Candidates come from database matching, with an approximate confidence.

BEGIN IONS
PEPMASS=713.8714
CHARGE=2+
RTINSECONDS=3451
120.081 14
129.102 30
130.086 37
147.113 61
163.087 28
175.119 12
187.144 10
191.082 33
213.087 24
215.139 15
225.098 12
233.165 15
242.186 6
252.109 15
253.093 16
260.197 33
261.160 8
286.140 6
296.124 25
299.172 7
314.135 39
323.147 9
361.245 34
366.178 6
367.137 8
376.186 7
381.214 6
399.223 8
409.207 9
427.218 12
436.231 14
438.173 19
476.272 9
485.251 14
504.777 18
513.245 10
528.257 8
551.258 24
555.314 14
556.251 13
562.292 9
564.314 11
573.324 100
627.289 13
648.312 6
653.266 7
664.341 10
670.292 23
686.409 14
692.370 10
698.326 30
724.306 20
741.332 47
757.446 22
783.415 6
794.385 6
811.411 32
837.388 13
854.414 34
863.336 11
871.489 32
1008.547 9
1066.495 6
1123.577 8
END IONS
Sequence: (carb)-FLDHNALPDTLK
Confidence in the match: 99%
Modified residues: carbamylation on the N-terminus; Formula: C64H99N17O20; Theoretical neutral mass: 1425.7252 Da; Precursor error: +2.1 ppm; Explained intensity: 78%; Backbone bonds with an ion: 11 of 11; From protein: Integrin beta-2 (ITGB2, P05107); Species: Homo sapiens; Order not shown by the fragments: none
Peak identities:
573.324,y5
147.113,y1
741.332,b6
314.135,internal PDT
130.086,y1-17
361.245,y3
854.414,b7
191.082,b1
260.197,y2
871.489,y8
129.102,y1-18
163.087,a1
296.124,internal PDT-18
213.087,internal PD
670.292,b5
757.446,y7
724.306,b6-17
438.173,internal DHNA
504.777,y9(2+)
253.093,internal DH
215.139,internal TL
252.109,internal HN
686.409,y6
436.231,internal HNAL
120.081,imm(F)
555.314,y5-18
556.251,b4
837.388,b7-17
225.098,internal DH-28
427.218,internal LPDT
187.144,internal TL-28
476.272,y4
1008.547,y9
562.292,y10(2+)
323.147,internal HNA
367.137,internal DHN
528.257,a4
1123.577,y10
653.266,b5-17
299.172,internal NAL
366.178,internal LDH
1066.495,b9
242.186,y2-18

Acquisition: Organism of origin: Homo sapiens. Method used for fragmentation: HCD.